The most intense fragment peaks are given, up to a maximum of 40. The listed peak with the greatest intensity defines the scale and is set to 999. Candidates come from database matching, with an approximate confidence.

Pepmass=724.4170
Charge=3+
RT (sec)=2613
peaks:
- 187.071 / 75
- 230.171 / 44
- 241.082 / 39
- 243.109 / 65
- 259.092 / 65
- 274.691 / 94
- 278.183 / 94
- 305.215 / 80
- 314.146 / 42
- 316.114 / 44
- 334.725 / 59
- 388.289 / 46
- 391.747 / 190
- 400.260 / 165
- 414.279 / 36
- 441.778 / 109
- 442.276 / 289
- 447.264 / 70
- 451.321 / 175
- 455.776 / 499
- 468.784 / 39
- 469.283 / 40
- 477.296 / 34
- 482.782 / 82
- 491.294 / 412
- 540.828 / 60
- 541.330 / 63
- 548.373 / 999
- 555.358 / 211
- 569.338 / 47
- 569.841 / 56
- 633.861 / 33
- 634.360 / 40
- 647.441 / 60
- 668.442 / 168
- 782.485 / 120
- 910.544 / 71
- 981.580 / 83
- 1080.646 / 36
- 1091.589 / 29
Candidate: (+304.21)-HLLNQAVGEEEVPK(+304.21) (prob. 0.99)
Modifications: a TMTpro tag on the N-terminus and a TMTpro tag on K14; Formula: C84[13C]14H161N21[15N]4O29; Error: +2.2 ppm; Share of listed intensity explained: 90%; Backbone bonds with an ion: 12 of 13; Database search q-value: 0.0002; From protein: Nuclear speckle splicing regulatory protein 1 (NSRP1, Q9H0G5); Location: 186-199; Protein's organism: Homo sapiens; Precursor neutral mass: 2170.229 Da; Residues whose order the peaks leave open: none
Identified fragments: 451.321 y1 +K(+304.21) | 548.373 y2 +P | 274.691 y2²⁺ | 647.441 y3 +V | 1091.589 y7 | 442.276 b1 +(+304.21)-H | 555.358 b2 +L | 278.183 b2²⁺ | 668.442 b3 +L | 334.725 b3²⁺ | 782.485 b4 +N | 391.747 b4²⁺ | 910.544 b5 +Q | 455.776 b5²⁺ | 981.580 b6 +A | 491.294 b6²⁺ | 1080.646 b7 +V | 540.828 b7²⁺ | 569.338 b8²⁺ +G | 633.861 b9²⁺ +E | 447.264 b5-NH3²⁺ | 482.782 b6-NH3²⁺ | 414.279 a1 | 187.071 internal GE | 241.082 internal EE-H2O | 243.109 internal NQ | 259.092 internal EE | 314.146 internal NQA | 316.114 internal GEE | 305.215 whole tag | 541.330 b7²⁺ M+1 | 569.841 b8²⁺ M+1 | 634.360 b9²⁺ M+1

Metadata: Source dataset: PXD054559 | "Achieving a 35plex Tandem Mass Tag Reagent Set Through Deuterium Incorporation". This one is from Homo sapiens. Sample conditions: material: cells. Peptides were produced with trypsin as the protease. How were the ions fragmented? By HCD.